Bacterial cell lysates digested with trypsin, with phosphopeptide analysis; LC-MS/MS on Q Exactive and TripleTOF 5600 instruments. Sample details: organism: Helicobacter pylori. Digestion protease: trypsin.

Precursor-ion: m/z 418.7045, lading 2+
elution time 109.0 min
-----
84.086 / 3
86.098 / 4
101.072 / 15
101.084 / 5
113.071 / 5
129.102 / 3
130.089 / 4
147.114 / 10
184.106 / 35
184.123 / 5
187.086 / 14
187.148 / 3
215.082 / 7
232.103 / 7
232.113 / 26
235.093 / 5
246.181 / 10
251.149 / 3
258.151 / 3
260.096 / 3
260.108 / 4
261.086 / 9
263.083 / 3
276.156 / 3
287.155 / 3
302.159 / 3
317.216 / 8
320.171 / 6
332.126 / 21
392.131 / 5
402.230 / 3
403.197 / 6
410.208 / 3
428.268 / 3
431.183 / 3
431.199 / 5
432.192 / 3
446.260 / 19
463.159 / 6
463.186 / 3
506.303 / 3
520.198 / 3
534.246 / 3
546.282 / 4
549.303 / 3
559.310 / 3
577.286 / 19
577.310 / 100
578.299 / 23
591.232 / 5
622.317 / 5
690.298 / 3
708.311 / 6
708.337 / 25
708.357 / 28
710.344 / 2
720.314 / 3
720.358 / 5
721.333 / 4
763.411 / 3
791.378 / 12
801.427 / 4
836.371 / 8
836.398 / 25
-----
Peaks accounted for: {"y5": 577.310, "a2": 232.113, "y6": 708.337, "y4": 446.260, "a1": 101.072, "y2": 246.181, "y1": 147.114, "y3": 317.216, "internal MME": 392.131, "internal MEAV": 431.199, "b5": 591.232, "y1-NH3": 130.089, "b2": 260.108, "b4": 520.198, "y1-H2O": 129.102, "b6": 690.298}
Peptide matches:
* [Carbamidomethyl]-AMMEAVK (likely)
Measured neutral mass: 835.394 Da